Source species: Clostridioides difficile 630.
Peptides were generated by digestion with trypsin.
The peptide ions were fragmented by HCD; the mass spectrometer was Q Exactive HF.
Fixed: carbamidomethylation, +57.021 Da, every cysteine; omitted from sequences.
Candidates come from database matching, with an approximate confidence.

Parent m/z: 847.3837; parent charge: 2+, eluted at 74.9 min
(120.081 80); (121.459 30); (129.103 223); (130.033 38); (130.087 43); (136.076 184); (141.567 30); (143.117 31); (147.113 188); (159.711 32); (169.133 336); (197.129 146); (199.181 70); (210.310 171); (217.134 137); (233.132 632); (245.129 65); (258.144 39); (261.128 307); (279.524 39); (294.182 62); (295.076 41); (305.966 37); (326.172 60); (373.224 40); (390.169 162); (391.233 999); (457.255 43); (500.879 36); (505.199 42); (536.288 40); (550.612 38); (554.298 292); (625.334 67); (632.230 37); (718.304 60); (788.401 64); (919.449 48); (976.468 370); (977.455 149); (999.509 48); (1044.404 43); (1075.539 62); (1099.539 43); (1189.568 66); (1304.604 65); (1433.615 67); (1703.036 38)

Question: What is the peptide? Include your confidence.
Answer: M(ox)LEDNVGMYAYPFK (99%)

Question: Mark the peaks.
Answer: F immonium at 120.081; y1-H2O at 129.103; y1-NH3 at 130.087; Y immonium at 136.076; y1 at 147.113; b2-CH4SO at 197.129; int PF-CO at 217.134; a2 at 233.132; int PF at 245.129; b2 at 261.128; y2 at 294.182; b3-CH4SO at 326.172; y3-H2O at 373.224; b3 at 390.169; y3 at 391.233; b4 at 505.199; y4-H2O at 536.288; y4 at 554.298; y5 at 625.334; b6 at 718.304; y6 at 788.401; y7 at 919.449; y8 at 976.468; y9 at 1075.539; y10 at 1189.568; y11 at 1304.604; y12 at 1433.615

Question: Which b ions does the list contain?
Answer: b2, b3, b4 and b6.

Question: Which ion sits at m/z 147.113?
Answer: m/z 147.113 is assigned as y1, that is, the last residue (K), charge 1+.

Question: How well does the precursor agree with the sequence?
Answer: The error is 0.0 ppm relative to the theoretical m/z of 847.3837.

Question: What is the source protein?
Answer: Glucose-1-phosphate adenylyltransferase (glgC, Q18A75), residues 227 to 240.